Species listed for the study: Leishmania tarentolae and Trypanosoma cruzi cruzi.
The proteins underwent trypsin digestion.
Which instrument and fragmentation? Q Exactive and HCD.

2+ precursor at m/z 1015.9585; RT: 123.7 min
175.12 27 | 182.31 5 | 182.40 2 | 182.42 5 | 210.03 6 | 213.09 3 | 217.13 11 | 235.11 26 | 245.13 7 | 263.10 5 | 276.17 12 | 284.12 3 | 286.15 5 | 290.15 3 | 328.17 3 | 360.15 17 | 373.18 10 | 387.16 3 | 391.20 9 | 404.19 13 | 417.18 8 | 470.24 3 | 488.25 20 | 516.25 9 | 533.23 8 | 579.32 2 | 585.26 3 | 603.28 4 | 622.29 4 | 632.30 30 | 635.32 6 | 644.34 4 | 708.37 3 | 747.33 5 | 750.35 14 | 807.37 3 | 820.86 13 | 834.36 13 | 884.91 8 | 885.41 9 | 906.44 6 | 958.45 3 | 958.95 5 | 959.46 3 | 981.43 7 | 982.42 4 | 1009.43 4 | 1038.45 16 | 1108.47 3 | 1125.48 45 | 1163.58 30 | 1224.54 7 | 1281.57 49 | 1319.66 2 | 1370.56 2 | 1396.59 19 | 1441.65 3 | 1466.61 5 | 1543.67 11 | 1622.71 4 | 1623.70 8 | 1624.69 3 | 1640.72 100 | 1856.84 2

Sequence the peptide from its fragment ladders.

Converting the precursor at m/z 1015.9585 (2+) to neutral mass gives 2029.902 Da.

Beginning at water plus a proton (19.018), read the y ions from the C-terminus:
y1 175.12: +156.10 = R
y2 290.15: +115.03 = D
y3 404.19: +114.04 = N
y4 533.23: +129.04 = E
y5 632.30: +99.07 = V
y6 747.33: +115.03 = D
y7 834.36: +87.03 = S
y8 981.43: +147.07 = F
y9 1038.45: +57.02 = G
y10 1125.48: +87.03 = S
y11 1224.54: +99.06 = V
y12 1281.57: +57.03 = G
y13 1396.59: +115.02 = D
y14 1543.67: +147.08 = F
y15 1640.72: +97.05 = P
Going from the last y ion to the whole peptide (MH+): 390.19 = an open gap

We read the b series from the N-terminus, starting from a proton (1.007):
b2 263.10: +262.09 = a gap consistent with D + F, or M + M
b3 391.20: +128.10 = K
b4 488.25: +97.05 = P
b5 635.32: +147.07 = F
b6 750.35: +115.03 = D
b7 807.37: +57.02 = G
b8 906.44: +99.07 = V

These singly charged ions give only part of the sequence: [262.09]KPFDGVSGFSDVENDR.

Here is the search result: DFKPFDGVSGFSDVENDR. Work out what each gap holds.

DF accounts for the 262.09 gap (calc. 262.095).
The whole peptide comes to 2029.902 Da, against 2029.902 measured.

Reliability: 99%
Assignments: 175.12 y1 | 217.13 int(PF-CO) | 235.11 a2 | 245.13 int(PF) | 263.10 b2 | 276.17 int(FK) | 290.15 y2 | 360.15 int(PFD) | 373.18 b3-H2O | 387.16 y3-NH3 | 391.20 b3 | 404.19 y3 | 417.18 int(PFDG) | 470.24 b4-H2O | 488.25 b4 | 516.25 int(PFDGV) | 533.23 y4 | 603.28 int(PFDGVS) | 632.30 y5 | 635.32 b5 | 747.33 y6 | 750.35 b6 | 807.37 b7 | 820.86 y15^2+ | 834.36 y7 | 884.91 y16^2+ | 885.41 y16^2+ isotope | 906.44 b8 | 958.45 y17^2+ | 958.95 y17^2+ isotope | 981.43 y8 | 1038.45 y9 | 1125.48 y10 | 1224.54 y11 | 1281.57 y12 | 1396.59 y13 | 1543.67 y14 | 1622.71 y15-H2O | 1623.70 y15-NH3 | 1640.72 y15